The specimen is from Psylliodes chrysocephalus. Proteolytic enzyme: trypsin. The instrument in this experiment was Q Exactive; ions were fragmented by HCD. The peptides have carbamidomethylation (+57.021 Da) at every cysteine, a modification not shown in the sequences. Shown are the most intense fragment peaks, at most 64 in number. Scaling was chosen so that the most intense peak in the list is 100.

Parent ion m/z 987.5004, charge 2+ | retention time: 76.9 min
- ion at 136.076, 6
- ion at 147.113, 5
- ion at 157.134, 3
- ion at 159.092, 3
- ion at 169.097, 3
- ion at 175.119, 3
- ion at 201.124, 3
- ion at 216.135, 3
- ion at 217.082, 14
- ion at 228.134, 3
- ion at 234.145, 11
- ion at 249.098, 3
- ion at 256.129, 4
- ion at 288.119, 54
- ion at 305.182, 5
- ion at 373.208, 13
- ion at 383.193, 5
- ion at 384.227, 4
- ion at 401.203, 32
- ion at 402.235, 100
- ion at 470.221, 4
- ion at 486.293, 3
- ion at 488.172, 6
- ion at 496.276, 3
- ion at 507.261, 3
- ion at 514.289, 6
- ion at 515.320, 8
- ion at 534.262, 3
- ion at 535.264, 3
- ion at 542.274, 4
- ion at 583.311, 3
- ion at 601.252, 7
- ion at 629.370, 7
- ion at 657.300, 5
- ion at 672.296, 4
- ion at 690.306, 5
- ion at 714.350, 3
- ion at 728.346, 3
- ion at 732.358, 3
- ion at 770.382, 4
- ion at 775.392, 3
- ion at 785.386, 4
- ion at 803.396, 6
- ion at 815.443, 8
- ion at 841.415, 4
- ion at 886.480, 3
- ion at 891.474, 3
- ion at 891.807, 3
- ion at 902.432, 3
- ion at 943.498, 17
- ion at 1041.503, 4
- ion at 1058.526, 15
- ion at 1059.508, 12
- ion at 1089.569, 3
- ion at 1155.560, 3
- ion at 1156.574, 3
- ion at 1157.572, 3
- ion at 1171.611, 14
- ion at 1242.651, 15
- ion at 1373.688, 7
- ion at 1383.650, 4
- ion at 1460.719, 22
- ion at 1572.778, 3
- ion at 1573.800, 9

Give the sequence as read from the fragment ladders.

Precursor: m/z 987.5004; charge: 2+; neutral mass: 1972.986 Da.

y series, read from the C-terminus, starting from water plus a proton (19.018):
y1 147.113: +128.095 = K
y2 234.145: +87.032 = S
y3 305.182: +71.037 = A
y4 402.235: +97.053 = P
y5 515.320: +113.085 = L/I
y7 815.443: +300.123 = possibly H + Y, or N + W
y8 886.480: +71.037 = A
y9 943.498: +57.018 = G
y10 1058.526: +115.028 = D
y11 1171.611: +113.085 = L/I
y12 1242.651: +71.040 = A
y13 1373.688: +131.037 = M
y14 1460.719: +87.031 = S
y15 1573.800: +113.081 = L/I
Remainder from the last y ion to MH+: 400.19 = residues left unassigned

b-ion series, N-terminus onward, starting at 1.007 (a proton):
b2 217.082: +216.075 = possibly D + T, or E + S
b3 288.119: +71.037 = A
b4 401.203: +113.084 = L/I
b5 514.289: +113.086 = L/I
b7 732.358: +218.069 = possibly A + M(+15.99), or M + S
b8 803.396: +71.038 = A
b 1572.778: +769.382 = residues left unassigned

Sequence with mass gaps: [gap 216.075]ALLSMALDGA[gap 300.123]LPASK. L = Leu or Ile.

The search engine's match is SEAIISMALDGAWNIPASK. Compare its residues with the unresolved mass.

216.075 Da is SE, whose residues add up to 216.075.
300.123 Da is WN, whose residues add up to 300.122.
The peptide's calculated mass is 1972.993 Da.

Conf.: firm
Fragment annotation: 147.113 -> y1, 159.092 -> immonium W, 169.097 -> int(PA), 201.124 -> int(IS), 216.135 -> y2-H2O, 217.082 -> b2, 228.134 -> int(NI), 234.145 -> y2, 256.129 -> int(PAS), 288.119 -> b3, 305.182 -> y3, 373.208 -> a4, 383.193 -> b4-H2O, 384.227 -> y4-H2O, 401.203 -> b4, 402.235 -> y4, 486.293 -> a5, 496.276 -> b5-H2O, 514.289 -> b5, 515.320 -> y5, 583.311 -> b6-H2O, 714.350 -> b7-H2O, 732.358 -> b7, 785.386 -> b8-H2O, 803.396 -> b8, 815.443 -> y7, 886.480 -> y8, 943.498 -> y9, 1041.503 -> y10-NH3, 1058.526 -> y10, 1171.611 -> y11, 1242.651 -> y12, 1373.688 -> y13, 1460.719 -> y14, 1572.778 -> b15, 1573.800 -> y15